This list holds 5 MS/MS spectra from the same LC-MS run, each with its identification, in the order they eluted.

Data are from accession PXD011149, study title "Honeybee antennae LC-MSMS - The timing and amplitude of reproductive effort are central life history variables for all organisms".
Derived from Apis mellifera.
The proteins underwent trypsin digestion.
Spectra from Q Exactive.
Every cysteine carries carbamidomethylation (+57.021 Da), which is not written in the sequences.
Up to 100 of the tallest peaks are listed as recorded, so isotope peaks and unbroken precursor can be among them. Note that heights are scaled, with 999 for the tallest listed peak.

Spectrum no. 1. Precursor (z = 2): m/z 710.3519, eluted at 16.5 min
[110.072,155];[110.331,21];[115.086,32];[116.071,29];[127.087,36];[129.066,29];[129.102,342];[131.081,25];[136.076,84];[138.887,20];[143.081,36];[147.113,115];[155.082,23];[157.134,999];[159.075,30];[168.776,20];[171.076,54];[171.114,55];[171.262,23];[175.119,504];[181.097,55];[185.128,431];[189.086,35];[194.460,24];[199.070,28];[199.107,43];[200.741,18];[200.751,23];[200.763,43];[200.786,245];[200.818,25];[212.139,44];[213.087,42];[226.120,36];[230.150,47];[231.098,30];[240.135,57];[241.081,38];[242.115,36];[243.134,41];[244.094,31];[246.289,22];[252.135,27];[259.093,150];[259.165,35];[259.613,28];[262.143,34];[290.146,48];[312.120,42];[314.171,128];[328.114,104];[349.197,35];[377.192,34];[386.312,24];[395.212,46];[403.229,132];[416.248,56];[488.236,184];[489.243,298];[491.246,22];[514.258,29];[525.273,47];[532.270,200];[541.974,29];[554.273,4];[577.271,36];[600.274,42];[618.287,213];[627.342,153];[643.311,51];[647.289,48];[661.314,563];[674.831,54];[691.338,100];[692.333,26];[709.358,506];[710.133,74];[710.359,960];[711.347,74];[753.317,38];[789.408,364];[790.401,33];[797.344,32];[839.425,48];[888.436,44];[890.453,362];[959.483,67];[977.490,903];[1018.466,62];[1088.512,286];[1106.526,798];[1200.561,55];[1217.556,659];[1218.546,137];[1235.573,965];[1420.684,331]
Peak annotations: a2 = 157.134 | internal ST-H2O = 171.076 | y1 = 175.119 | b2 = 185.128 | internal ST = 189.086 | internal TK-H2O = 212.139 | internal TK = 230.150 | internal EE-CO = 231.098 | internal EE-H2O = 241.081 | internal IE = 243.134 | internal EE = 259.093 | y2 = 290.146 | b3 = 314.171 | y6^2 = 395.212 | y3 = 403.229 | internal TKEE = 488.236 | y8^2 = 489.243 | y4-H2O = 514.258 | y4 = 532.270 | y10^2 = 618.287 | y5-H2O = 643.311 | y5 = 661.314 | y11^2 = 674.831 | y6 = 789.408 | b8 = 888.436 | y7 = 890.453 | y8-H2O = 959.483 | y8 = 977.490 | y9-H2O = 1088.512 | y9 = 1106.526 | y10-H2O = 1217.556 | y10 = 1235.573
Candidate peptides:
1) AIEESTKEELDR, secure, 99%

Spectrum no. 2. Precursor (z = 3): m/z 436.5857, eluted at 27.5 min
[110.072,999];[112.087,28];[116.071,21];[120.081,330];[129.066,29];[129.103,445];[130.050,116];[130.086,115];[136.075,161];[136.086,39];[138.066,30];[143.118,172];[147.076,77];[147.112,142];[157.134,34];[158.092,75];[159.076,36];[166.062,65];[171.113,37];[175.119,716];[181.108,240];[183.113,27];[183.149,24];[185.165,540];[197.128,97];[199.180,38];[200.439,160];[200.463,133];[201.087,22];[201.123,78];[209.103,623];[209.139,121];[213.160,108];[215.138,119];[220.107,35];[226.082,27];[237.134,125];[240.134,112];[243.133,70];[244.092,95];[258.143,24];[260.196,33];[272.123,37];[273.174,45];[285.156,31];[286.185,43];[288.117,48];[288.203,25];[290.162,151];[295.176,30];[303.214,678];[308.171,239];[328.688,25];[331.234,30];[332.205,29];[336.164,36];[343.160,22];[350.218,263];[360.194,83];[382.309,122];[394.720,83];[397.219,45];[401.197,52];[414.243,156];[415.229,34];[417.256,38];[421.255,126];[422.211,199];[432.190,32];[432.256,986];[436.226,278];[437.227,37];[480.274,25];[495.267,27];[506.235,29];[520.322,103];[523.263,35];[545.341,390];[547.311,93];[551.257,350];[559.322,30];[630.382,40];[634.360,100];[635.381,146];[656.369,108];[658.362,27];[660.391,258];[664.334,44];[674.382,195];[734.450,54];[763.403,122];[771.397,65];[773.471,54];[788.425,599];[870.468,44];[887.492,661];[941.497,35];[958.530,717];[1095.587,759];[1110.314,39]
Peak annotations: imm. H = 110.072 | imm. R-NH3 = 112.087 | internal AV-CO = 143.118 | y1-NH3 = 158.092 | internal AV = 171.113 | y1 = 175.119 | internal HA-CO = 181.108 | a2 = 185.165 | internal HA = 209.103 | internal VH-CO = 209.139 | b2 = 213.160 | internal EI-CO = 215.138 | internal NE-H2O = 226.082 | internal VH = 237.134 | internal EK-H2O = 240.134 | internal EI = 243.133 | internal NE = 244.092 | internal EK = 258.143 | y4^2 = 273.174 | internal AVN = 285.156 | y2-NH3 = 286.185 | y2 = 303.214 | internal VHA = 308.171 | y5-H2O^2 = 328.688 | b3-H2O = 332.205 | internal VNE = 343.160 | b3 = 350.218 | y6^2 = 394.720 | y3-H2O = 414.243 | y3-NH3 = 415.229 | b4 = 421.255 | internal HAVN = 422.211 | y3 = 432.256 | b5 = 520.322 | y4 = 545.341 | b6 = 634.360 | y5-H2O = 656.369 | y5 = 674.382 | b7 = 763.403 | y6-NH3 = 771.397 | y6 = 788.425 | y7-NH3 = 870.468 | y7 = 887.492 | y8-NH3 = 941.497 | y8 = 958.530 | y9 = 1095.587
Candidate peptides:
1) LVHAVNEIEKR, secure, 99%

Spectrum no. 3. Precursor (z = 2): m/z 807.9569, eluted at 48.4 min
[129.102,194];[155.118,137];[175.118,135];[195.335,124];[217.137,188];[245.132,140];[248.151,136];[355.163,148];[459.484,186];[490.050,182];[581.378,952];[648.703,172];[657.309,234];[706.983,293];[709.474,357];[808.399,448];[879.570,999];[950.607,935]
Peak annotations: y1 = 175.118 | a2 = 217.137 | b2 = 245.132 | y5 = 581.378 | y6 = 709.474 | y8 = 879.570 | y9 = 950.607
Candidate peptides:
1) LMEQYAGIKPPVLR, probable, 90%

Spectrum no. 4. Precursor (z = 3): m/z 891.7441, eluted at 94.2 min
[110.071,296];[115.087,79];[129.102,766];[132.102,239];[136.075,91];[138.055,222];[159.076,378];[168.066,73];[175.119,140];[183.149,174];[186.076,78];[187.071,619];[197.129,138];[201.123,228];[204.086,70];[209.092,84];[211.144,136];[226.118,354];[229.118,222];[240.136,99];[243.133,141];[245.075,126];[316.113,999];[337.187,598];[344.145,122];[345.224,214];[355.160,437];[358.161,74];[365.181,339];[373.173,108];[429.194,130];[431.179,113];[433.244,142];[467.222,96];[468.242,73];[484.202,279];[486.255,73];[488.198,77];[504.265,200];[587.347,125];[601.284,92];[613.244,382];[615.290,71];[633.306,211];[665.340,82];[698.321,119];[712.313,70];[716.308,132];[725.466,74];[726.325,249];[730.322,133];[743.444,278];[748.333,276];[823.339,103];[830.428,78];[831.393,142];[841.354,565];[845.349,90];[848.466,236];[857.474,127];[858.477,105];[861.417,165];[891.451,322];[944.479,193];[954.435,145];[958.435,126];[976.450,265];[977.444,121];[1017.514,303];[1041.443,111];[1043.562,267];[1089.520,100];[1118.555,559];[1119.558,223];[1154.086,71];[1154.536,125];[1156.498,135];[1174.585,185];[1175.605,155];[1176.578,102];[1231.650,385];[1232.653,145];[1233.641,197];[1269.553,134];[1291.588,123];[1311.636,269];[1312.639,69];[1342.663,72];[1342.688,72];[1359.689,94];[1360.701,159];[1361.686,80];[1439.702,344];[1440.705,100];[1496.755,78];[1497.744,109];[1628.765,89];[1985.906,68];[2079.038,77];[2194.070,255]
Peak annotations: y1 = 132.102 | a2 = 159.076 | b2 = 187.071 | y2-H2O = 243.133 | b3 = 316.113 | internal DID = 344.145 | internal PQE = 355.160 | y3-H2O = 358.161 | internal DEK = 373.173 | b4 = 429.194 | internal DLSD = 431.179 | internal ELPQ = 468.242 | internal PQEE = 484.202 | y4-H2O = 486.255 | internal DEKD = 488.198 | y4 = 504.265 | internal PQEEE = 613.244 | y5-H2O = 615.290 | y5 = 633.306 | internal PQEEEI = 726.325 | y6-H2O = 730.322 | y6 = 748.333 | y7 = 861.417 | y8-H2O = 958.435 | y8 = 976.450 | b9 = 1041.443 | y9 = 1089.520 | b10 = 1154.536 | b11 = 1269.553 | y11 = 1291.588
Candidate peptides:
1) DAELPQEEEIDLSDIDLDEKDEL, secure, 99%

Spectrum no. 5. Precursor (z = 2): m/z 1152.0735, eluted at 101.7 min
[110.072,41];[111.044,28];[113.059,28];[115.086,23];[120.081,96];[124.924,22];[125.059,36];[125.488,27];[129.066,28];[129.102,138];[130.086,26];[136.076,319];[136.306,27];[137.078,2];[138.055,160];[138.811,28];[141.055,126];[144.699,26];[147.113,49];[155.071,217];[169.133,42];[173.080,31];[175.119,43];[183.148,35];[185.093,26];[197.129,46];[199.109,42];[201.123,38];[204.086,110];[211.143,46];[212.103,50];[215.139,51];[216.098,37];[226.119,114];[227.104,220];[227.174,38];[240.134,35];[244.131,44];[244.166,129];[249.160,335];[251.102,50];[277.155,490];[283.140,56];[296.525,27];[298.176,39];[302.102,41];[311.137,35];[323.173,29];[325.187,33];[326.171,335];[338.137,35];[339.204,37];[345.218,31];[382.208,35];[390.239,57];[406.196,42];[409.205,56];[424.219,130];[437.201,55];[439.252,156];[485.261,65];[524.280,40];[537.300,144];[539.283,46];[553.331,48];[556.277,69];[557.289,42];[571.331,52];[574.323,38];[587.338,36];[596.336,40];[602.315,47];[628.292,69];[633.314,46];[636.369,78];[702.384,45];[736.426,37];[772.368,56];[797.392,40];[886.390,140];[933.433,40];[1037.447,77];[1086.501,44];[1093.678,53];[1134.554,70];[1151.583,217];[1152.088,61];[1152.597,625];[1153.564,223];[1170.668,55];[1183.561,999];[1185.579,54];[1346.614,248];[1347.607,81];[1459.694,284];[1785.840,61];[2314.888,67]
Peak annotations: imm. F = 120.081 | y1-H2O = 129.102 | y1-NH3 = 130.086 | imm. Y = 136.076 | imm. Y+i = 137.078 | y1 = 147.113 | internal PS = 185.093 | internal EP-CO = 199.109 | internal SI = 201.123 | internal NT = 216.098 | internal EP = 227.104 | y2-H2O = 244.131 | a2 = 249.160 | b2 = 277.155 | internal PSI = 298.176 | internal PEV = 326.171 | b3 = 390.239 | internal YIE = 406.196 | y3 = 409.205 | internal PEVL = 439.252 | y4 = 556.277 | internal PEVLY = 602.315 | internal PSINTD = 628.292 | y7 = 886.390 | y9 = 1086.501 | y10 = 1183.561 | y11 = 1346.614 | y11+i = 1347.607 | y12 = 1459.694
Candidate peptides:
1) LYIEPEVLYPSINTDFFDK, secure, 99%